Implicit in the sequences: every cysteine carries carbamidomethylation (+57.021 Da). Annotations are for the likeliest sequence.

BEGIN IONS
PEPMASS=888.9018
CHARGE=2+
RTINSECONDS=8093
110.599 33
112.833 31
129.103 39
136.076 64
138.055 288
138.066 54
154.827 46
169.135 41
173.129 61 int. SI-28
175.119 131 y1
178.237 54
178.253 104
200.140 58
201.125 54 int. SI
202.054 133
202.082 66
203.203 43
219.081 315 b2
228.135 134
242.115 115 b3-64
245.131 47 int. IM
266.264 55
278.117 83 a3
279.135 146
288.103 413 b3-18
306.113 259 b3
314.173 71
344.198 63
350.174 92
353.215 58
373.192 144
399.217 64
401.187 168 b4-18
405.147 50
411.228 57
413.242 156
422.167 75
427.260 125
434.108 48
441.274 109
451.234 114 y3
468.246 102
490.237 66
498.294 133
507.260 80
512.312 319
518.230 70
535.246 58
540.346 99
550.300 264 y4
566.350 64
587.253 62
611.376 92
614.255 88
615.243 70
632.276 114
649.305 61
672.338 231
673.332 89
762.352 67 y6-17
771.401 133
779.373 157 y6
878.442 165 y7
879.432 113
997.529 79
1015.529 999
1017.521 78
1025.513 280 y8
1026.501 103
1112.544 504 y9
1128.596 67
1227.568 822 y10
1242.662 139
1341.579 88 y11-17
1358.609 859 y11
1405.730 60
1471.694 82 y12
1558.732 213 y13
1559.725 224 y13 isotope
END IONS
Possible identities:
  AM[Oxidation]SIMN[Deamidated]SFVNDVFER 0.99
Mods: oxidation on M2 and deamidation on N6
Chemical formula: C76H117N19O26S2
Calculated monoisotopic mass: 1775.7859 Da
Explained intensity: 47%
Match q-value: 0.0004
Observed mass: 1775.789 Da

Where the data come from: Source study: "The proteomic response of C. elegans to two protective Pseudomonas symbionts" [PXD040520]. The biological material was derived from Caenorhabditis elegans. Conditions of this sample: material: whole body; genotype: wild type; treatment: Escherichia coli OP50 (control); time: 12 h post L4 (young adult); medium: peptone-free medium plates. The digesting enzyme was trypsin. Instrument: Orbitrap Fusion Lumos (fragmentation by HCD).